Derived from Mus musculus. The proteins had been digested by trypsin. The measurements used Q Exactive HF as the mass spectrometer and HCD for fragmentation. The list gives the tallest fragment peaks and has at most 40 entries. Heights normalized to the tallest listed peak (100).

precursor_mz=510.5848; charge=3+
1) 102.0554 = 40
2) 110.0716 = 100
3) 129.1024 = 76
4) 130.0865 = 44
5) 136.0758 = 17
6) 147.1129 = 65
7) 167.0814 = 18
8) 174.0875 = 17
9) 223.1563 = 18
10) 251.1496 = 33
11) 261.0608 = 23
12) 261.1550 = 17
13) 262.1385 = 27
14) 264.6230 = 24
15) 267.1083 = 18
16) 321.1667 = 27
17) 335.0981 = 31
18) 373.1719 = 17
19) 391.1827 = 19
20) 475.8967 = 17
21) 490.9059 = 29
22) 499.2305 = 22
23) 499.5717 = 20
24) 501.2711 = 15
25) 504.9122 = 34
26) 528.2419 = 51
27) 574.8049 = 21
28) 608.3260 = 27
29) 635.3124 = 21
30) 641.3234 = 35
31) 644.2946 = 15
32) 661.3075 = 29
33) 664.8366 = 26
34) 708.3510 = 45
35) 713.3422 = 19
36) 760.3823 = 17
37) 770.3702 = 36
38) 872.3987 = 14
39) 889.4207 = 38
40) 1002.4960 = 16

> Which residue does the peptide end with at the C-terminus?
It is lysine (K).

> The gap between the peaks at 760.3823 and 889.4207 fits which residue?
Observed 129.0384, residue mass 129.0426, matched to glutamate (E).

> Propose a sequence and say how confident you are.
NSMRATVELHEDK
Posterior probability: 99%
Competing matches: none

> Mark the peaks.
147.1129 y1, 262.1385 y2, 391.1827 y3, 528.2419 y4, 264.6230 y4^2+, 641.3234 y5, 321.1667 y5^2+, 770.3702 y6, 664.8366 y11^2+, 708.3510 y12^2+, 661.3075 b6, 760.3823 b7, 889.4207 b8, 1002.4960 b9, 129.1024 y1-18, 130.0865 y1-17, 373.1719 y3-18, 872.3987 b8-17, 174.0875 a2, 504.9122 parent-17^3+, 223.1563 int(LH-28), 251.1496 int(LH), 267.1083 int(HE), 102.0554 imm(E), 110.0716 imm(H)

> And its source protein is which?
[Pyruvate dehydrogenase (acetyl-transferring)] kinase isozyme 3, mitochondrial (Pdk3, Q922H2), residues 251 to 263.